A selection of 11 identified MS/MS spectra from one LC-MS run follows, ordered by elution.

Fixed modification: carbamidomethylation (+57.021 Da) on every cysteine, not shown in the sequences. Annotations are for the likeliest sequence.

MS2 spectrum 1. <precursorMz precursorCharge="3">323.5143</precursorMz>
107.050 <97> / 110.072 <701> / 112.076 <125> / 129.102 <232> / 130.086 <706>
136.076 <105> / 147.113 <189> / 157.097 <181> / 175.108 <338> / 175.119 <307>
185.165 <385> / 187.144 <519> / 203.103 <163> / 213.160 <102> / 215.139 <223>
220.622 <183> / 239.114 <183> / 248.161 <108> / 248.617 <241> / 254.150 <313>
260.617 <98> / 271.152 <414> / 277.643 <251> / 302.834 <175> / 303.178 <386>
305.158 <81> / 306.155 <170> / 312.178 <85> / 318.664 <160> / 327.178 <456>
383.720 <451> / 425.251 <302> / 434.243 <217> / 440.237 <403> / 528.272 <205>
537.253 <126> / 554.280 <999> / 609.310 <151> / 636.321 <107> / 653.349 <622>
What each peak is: 175.119 y1 +R; 303.178 y2 +Q; 440.237 y3 +H; 220.622 y3^2+; 554.280 y4 +N; 277.643 y4^2+; 653.349 y5 +V; 327.178 y5^2+; 383.720 y6^2+ +L; 434.243 y7^2+ +T; 203.103 b2 +TT; 537.253 y4-NH3; 636.321 y5-NH3; 318.664 y5-NH3^2+; 175.108 a2; 185.165 int LV-CO; 187.144 int TL-CO; 213.160 int LV; 215.139 int TL; 110.072 H immonium
Sequences that fit:
1. TTLVNHQR, probability 0.99
Modifications: none
From protein: Zinc finger protein 133 (ZNF133, P52736)
Order taken from the database: none

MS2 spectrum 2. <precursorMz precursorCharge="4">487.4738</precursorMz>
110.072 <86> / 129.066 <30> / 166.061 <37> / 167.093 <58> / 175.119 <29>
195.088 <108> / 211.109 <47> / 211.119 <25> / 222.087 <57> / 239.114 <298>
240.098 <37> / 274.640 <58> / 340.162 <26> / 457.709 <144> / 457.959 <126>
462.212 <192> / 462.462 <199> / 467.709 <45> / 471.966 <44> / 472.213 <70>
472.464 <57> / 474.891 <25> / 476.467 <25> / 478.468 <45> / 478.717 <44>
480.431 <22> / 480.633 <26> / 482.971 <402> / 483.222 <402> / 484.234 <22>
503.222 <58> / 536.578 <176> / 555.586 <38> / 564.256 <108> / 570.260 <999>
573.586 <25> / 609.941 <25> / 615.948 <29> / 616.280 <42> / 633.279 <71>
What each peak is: 175.119 y1 +R; 274.640 y4^2+ +CGR; 503.222 y8^2+; 633.279 y10^2+ +PY; 536.578 y13^3+ +GER; 570.260 y14^3+ +T; 615.948 y15^3+ +H; 462.212 y15^4+; 239.114 b2 +TH; 340.162 b3 +T; 211.119 a2; 482.971 prec-H2O^4+; 483.222 prec-NH3^4+; 110.072 H immonium; 462.462 y15^4+ isotope; 616.280 y15^3+ isotope
Sequences that fit:
1. THTGERPYPCAECGRR, probability 0.90
Modifications: only the fixed ones
From protein: Zinc finger protein 771 (ZNF771, Q7L3S4)
Order taken from the database: G4-R6, P7-Y8, P9-E12, C13-R15

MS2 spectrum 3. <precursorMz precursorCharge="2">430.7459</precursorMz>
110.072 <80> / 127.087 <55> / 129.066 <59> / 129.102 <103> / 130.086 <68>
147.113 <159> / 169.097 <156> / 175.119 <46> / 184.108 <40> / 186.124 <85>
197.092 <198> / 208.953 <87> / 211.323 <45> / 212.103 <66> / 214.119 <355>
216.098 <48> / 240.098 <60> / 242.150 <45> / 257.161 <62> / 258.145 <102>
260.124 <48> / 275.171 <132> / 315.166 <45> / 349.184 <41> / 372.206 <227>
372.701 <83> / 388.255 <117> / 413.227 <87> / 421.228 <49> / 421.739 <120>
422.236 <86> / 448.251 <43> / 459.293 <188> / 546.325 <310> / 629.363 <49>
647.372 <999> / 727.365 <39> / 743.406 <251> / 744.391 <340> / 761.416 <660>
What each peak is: 147.113 y1 +K; 275.171 y2 +Q; 388.255 y3 +L; 459.293 y4 +A; 546.325 y5 +S; 647.372 y6 +T; 761.416 y7 +N; 214.119 b2 +VN; 315.166 b3 +T; 129.102 y1-H2O; 130.086 y1-NH3; 257.161 y2-H2O; 258.145 y2-NH3; 629.363 y6-H2O; 743.406 y7-H2O; 744.391 y7-NH3; 372.206 y7-H2O^2+; 372.701 y7-NH3^2+; 197.092 b2-NH3; 186.124 a2; 421.739 prec-H2O^2+; 422.236 prec-NH3^2+; 216.098 int NT; 242.150 int LQ; 260.124 int TSA
Sequences that fit:
1. VNTSALQK, probability 0.99
Modifications: none
From protein: Phospholipase D1 (PLD1, Q13393)
Order taken from the database: none

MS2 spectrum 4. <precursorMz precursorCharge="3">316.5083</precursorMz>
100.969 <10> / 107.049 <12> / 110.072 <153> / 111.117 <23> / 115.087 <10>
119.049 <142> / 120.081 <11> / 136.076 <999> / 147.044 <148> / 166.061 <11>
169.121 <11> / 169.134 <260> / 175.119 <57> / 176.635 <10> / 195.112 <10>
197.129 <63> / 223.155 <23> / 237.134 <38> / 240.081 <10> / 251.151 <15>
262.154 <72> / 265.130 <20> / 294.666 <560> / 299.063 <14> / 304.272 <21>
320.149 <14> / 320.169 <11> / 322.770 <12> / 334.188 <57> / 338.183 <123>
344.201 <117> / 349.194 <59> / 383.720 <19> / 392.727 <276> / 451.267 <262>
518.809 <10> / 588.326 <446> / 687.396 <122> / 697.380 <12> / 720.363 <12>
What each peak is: 175.119 y1 +R; 338.183 y2 +Y; 451.267 y3 +I; 588.326 y4 +H; 294.666 y4^2+; 687.396 y5 +V; 344.201 y5^2+; 392.727 y6^2+ +P; 262.154 y6^3+; 169.134 int PV-CO; 197.129 int PV; 223.155 int HI-CO; 237.134 int VH; 251.151 int HI; 334.188 int PVH; 110.072 H immonium; 136.076 Y immonium
Sequences that fit:
1. YPVHIYR, probability 0.99
Modifications: none
From protein: DNA repair and recombination protein RAD54B (RAD54B, Q9Y620)
Order taken from the database: none

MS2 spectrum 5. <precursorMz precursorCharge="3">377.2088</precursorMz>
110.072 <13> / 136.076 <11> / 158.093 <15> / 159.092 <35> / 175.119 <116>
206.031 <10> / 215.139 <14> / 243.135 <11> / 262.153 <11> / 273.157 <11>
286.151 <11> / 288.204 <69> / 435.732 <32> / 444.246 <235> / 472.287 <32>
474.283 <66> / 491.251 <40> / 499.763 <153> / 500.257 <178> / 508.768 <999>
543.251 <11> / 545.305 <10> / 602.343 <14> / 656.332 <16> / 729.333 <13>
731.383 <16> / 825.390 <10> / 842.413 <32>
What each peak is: 175.119 y1 +R; 288.204 y2 +L; 474.283 y3 +W; 602.343 y4 +Q; 731.383 y5 +E; 444.246 y6^2+ +R; 508.768 y7^2+ +E; 243.135 b2 +IE; 656.332 b5 +REQ; 842.413 b6 +W; 158.093 y1-NH3; 435.732 y6-NH3^2+; 499.763 y7-H2O^2+; 500.257 y7-NH3^2+; 825.390 b6-NH3; 215.139 a2; 286.151 int ER; 543.251 int EREQ; 159.092 W immonium
Sequences that fit:
1. IEREQWLR, probability 0.99
Modifications: none
From protein: Claspin (CLSPN, Q9HAW4)
Order taken from the database: none

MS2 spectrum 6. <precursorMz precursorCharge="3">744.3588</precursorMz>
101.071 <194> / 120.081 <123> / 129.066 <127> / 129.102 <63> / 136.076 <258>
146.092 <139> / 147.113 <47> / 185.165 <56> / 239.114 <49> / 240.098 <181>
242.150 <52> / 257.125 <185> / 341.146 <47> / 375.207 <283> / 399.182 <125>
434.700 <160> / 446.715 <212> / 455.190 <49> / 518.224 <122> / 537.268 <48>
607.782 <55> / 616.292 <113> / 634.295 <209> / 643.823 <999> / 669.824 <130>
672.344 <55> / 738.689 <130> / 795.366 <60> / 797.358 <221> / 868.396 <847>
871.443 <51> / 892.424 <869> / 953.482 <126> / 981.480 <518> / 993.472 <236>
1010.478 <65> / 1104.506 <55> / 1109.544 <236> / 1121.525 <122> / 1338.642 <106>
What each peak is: 147.113 y1 +K; 375.207 y3 +PM; 795.366 y6 +YEQ; 892.424 y7 +P; 446.715 y7^2+; 993.472 y8 +T; 1121.525 y9 +Q; 634.295 b5; 797.358 b6 +Y; 399.182 b6^2+; 868.396 b7 +A; 434.700 b7^2+; 981.480 b8 +I; 1109.544 b9 +Q; 1338.642 b11 +QT; 669.824 b11^2+; 129.102 y1-H2O; 1104.506 y9-NH3; 953.482 a8; 242.150 int IQ; 257.125 int QQ; 518.224 int PYEQ; 101.071 Q immonium; 136.076 Y immonium
Sequences that fit:
1. RGYQEYAIQQTPYEQPMK as its M+1 isotope, probability 0.90
Modifications: none
From protein: Zinc finger protein ZFAT (ZFAT, Q9P243)
Order taken from the database: R1-E5, Y13-Q15, P16-M17

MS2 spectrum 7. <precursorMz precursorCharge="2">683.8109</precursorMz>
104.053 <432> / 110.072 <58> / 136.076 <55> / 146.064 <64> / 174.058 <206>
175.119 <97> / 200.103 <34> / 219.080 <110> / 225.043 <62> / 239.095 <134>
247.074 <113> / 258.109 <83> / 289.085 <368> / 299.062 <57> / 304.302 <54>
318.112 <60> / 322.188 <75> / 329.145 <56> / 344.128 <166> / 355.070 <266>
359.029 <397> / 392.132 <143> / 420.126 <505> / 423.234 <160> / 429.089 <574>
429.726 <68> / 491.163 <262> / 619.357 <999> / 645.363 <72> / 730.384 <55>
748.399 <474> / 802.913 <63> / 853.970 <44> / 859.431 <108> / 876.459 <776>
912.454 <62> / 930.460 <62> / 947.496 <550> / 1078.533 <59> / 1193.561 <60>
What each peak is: 175.119 y1 +R; 322.188 y2 +F; 423.234 y3 +T; 619.357 y5 +PV; 748.399 y6 +E; 876.459 y7 +Q; 947.496 y8 +A; 1078.533 y9 +M; 1193.561 y10 +D; 174.058 b1 +(ac)-M; 289.085 b2 +D; 420.126 b3 +M; 491.163 b4 +A; 730.384 y6-H2O; 859.431 y7-NH3; 429.726 y7-H2O^2+; 930.460 y8-NH3; 146.064 a1; 392.132 a3; 200.103 int AQ; 219.080 int DM-CO; 247.074 int DM; 258.109 int QE; 318.112 int DMA; 329.145 int AQE; 104.053 M immonium
Sequences that fit:
1. (ac)-MDMAQEPVTFR, probability 0.99
Modifications: acetylation on the N-terminus
From protein: Zinc finger protein 707 (ZNF707, Q96C28)
Order taken from the database: P7-V8

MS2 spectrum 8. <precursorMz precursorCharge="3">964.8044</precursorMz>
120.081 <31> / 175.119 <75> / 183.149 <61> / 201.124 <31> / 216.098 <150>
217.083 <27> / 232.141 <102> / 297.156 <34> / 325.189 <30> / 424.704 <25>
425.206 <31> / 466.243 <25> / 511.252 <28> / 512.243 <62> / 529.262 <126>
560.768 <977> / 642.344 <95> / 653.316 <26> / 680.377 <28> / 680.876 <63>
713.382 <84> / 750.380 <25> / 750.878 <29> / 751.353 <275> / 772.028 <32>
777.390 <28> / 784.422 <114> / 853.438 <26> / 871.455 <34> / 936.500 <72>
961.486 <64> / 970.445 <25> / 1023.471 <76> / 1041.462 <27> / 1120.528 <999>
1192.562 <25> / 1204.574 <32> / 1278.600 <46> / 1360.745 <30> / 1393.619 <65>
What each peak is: 175.119 y1 +R; 232.141 y2 +G; 466.243 y4 +AY; 1023.471 y9; 512.243 y9^2+; 1120.528 y10 +P; 560.768 y10^2+; 1278.600 y12 +SA; 1393.619 y13 +D; 216.098 b2 +SQ; 529.262 b5 +IEA; 642.344 b6 +I; 713.382 b7 +A; 784.422 b8 +A; 871.455 b9 +S; 511.252 b5-H2O; 853.438 b9-H2O; 201.124 int SL; 217.083 int SE; 425.206 int PPTE
Sequences that fit:
1. SQIEAIAASLGLQSEDSAPPTEETAYGR as its M+1 isotope, probability 0.90
Modifications: none
From protein: PWWP domain-containing DNA repair factor 3B (PWWP3B, Q5H9M0)
Order taken from the database: S1-Q2, I3-A5, L10-E15, S17-A18, P20-T24, A25-Y26

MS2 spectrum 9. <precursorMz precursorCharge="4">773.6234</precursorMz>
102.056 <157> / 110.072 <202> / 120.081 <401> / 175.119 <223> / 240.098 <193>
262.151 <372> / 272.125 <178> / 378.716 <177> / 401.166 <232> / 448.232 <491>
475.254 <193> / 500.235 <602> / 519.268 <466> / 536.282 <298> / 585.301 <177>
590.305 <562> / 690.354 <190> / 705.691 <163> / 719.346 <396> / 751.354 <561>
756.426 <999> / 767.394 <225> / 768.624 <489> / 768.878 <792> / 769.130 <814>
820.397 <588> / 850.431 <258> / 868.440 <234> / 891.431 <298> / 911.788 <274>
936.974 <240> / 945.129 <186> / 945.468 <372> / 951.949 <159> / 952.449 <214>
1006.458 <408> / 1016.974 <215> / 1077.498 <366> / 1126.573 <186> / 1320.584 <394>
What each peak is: 175.119 y1 +R; 262.151 y2 +S; 448.232 y3 +W; 519.268 y4 +A; 590.305 y5 +A; 719.346 y6 +E; 820.397 y7 +T; 891.431 y8 +A; 1006.458 y9 +D; 1077.498 y10 +A; 1320.584 y13 +GGE; 272.125 b3 +VGD; 401.166 b4 +E; 500.235 b5 +V; 767.394 b8 +PVA; 868.440 b9 +T; 850.431 b9-H2O; 102.056 E immonium; 120.081 F immonium
Sequences that fit:
1. VGDEVPVATVTGVGDVFQGGEADATEAAWSR as its M+1 isotope, probability 0.90
Modifications: none
From protein: Immediate early response gene 5 protein (IER5, Q5VY09)
Order taken from the database: V1-D3, P6-A8, V10-Q18, G19-E21

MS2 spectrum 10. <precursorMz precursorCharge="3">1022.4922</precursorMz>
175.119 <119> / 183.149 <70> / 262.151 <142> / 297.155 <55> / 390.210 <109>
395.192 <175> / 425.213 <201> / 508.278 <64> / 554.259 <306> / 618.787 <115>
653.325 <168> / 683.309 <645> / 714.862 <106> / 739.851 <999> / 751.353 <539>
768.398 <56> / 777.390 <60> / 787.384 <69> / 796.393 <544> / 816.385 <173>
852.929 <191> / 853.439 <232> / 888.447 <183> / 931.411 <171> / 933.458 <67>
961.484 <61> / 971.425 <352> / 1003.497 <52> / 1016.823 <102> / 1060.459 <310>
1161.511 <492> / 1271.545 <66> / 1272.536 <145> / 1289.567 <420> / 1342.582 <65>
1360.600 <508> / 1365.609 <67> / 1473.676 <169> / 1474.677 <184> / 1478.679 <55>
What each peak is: 175.119 y1 +R; 262.151 y2 +S; 425.213 y3 +Y; 554.259 y4 +E; 653.325 y5 +V; 816.385 y6 +Y; 931.411 y7 +D; 1060.459 y8 +E; 1161.511 y9 +T; 1289.567 y10 +Q; 1360.600 y11 +A; 1473.676 y12 +L; 971.425 b9; 618.787 b12^2+ +PPA; 1365.609 b13 +E; 683.309 b13^2+; 1478.679 b14 +L; 739.851 b14^2+; 796.393 b15^2+ +L; 852.929 b16^2+ +L; 888.447 b17^2+ +A; 1271.545 y10-H2O; 1272.536 y10-NH3; 1342.582 y11-H2O; 787.384 b15-H2O^2+; 395.192 int PPAE; 508.278 int PPAEL; 1474.677 y12 isotope
Sequences that fit:
1. YGGQEHLDAPPAELLLAQTEDYVEYSR as its M+1 isotope, probability 0.90
Modifications: none
From protein: Pre-mRNA-splicing factor SLU7 (SLU7, O95391)
Order taken from the database: Y1-A9, P10-A12

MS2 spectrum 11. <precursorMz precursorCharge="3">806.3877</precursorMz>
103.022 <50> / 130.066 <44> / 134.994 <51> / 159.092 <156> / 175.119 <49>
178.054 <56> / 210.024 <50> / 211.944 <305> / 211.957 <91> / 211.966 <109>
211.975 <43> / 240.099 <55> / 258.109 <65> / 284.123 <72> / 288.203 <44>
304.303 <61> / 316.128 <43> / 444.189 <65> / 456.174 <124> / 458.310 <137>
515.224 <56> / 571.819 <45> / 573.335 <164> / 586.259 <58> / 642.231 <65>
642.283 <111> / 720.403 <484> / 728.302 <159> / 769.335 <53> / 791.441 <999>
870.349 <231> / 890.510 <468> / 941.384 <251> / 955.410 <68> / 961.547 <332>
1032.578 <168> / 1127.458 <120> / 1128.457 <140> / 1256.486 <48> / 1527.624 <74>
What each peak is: 175.119 y1 +R; 288.203 y2 +L; 458.310 y4 +AV; 573.335 y5 +D; 720.403 y6 +F; 791.441 y7 +A; 890.510 y8 +V; 961.547 y9 +A; 1032.578 y10 +A; 456.174 b5; 642.231 b7 +GE; 870.349 b9 +EV; 941.384 b10 +A; 1127.458 b11 +W; 571.819 y11-H2O^2+; 240.099 int EQ-H2O; 258.109 int EQ; 284.123 int PGE; 316.128 int WE; 444.189 int WEQ; 515.224 int AWEQ; 159.092 W immonium; 1128.457 b11 isotope
Sequences that fit:
1. GDPGEGEEVAWEQAAVAFDAVLR as its M+1 isotope, probability 0.90
Modifications: none
From protein: Jerky protein homolog (JRK, O75564)
Order taken from the database: G1-E5, G6-E7, E8-V9, E12-Q13, A20-V21

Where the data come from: Organism: Homo sapiens. Peptides were produced with trypsin as the protease. The experiment used HCD for fragmentation.